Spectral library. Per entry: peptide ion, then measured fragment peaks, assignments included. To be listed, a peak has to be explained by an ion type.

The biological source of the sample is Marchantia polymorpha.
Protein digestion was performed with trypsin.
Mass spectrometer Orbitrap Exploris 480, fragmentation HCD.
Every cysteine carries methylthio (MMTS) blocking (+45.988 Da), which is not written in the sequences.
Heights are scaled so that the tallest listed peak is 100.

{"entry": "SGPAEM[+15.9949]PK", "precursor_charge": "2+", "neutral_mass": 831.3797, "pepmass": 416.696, "productMz": [129.103, 130.086, 145.061, 226.155, 244.165, 312.671, 344.670, 520.243, 527.281, 591.281, 624.336, 688.332], "y": [26, 21, 18, 12, 46, 38, 100, 36, 37, 90, 21, 16], "annotation": ["y1-H2O", "y1-NH3", "b2", "y2-H2O", "y2", "y6-CH4SO^2", "y6^2", "y4", "y5-CH4SO", "y5", "y6-CH4SO", "y6"]}
Confidence: very high